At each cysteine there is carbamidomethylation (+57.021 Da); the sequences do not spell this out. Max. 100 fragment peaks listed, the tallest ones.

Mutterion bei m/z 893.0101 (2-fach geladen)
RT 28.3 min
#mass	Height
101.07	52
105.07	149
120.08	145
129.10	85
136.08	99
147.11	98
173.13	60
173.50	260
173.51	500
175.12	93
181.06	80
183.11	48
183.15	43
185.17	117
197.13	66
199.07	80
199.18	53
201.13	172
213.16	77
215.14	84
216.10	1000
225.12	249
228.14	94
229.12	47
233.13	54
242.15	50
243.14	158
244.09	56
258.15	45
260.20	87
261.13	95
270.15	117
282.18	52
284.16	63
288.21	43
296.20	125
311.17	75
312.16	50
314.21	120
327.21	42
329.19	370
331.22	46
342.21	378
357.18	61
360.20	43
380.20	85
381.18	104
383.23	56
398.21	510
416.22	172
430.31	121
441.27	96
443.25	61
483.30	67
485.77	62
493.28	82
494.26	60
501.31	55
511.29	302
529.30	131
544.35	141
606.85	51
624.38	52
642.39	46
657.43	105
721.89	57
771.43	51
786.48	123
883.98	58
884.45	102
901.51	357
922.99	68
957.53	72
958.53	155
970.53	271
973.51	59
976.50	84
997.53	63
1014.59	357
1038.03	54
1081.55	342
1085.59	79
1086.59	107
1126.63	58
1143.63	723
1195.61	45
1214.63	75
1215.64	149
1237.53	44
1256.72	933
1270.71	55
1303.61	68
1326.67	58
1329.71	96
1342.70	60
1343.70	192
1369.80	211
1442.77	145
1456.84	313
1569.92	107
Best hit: SQLSIIEIDELNGILK
P(correct): 99%
Modified residues: none
Formula: C79H137N19O27
Calculated mass: 1783.9931 Da
Species: Saccharomyces cerevisiae
Measured neutral mass: 1784.006 Da
Order not shown by the fragments: S1-Q2, G13-I14
Fragment assignments: 147.11 [y1]; 260.20 [y2]; 430.31 [y4]; 544.35 [y5]; 657.43 [y6]; 786.48 [y7]; 901.51 [y8]; 1014.59 [y9]; 1143.63 [y10]; 1256.72 [y11]; 1369.80 [y12]; 1456.84 [y13]; 1569.92 [y14]; 216.10 [b2]; 329.19 [b3]; 416.22 [b4]; 529.30 [b5]; 642.39 [b6]; 771.43 [b7]; 129.10 [y1-H2O]; 199.07 [b2-NH3]; 311.17 [b3-H2O]; 312.16 [b3-NH3]; 398.21 [b4-H2O]; 511.29 [b5-H2O]; 624.38 [b6-H2O]; 501.31 [a5]; 173.13 [internal-LS-CO]; 183.11 [internal-LS-H2O]; 201.13 [internal-LS]; 215.14 [internal-IE-CO]; 225.12 [internal-IE-H2O]; 228.14 [internal-LN]; 229.12 [internal-ID]; 242.15 [internal-QL]; 243.14 [internal-IE]; 296.20 [internal-LSI-H2O]; 314.21 [internal-LSI]; 357.18 [internal-ELN]; 443.25 [internal-SIIE]; 101.07 [imm(Q)]

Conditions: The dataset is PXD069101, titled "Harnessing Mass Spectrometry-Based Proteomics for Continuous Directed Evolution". Sample species: Saccharomyces cerevisiae. Yeast OrthoRep populations carrying the Arabidopsis methionine synthases AtMS1 or AtMS2 were continuously evolved under rising selenomethionine in methionine-free medium. Label-free untargeted proteomics compared evolved with unevolved (starter) populations of each enzyme to assess target enzyme abundance and host methionine metabolic adaptation. Sample conditions: method: nano C18 LC, Orbitrap Fusion DDA, label-free. Peptides were generated by digestion with trypsin. The fragmentation method was HCD.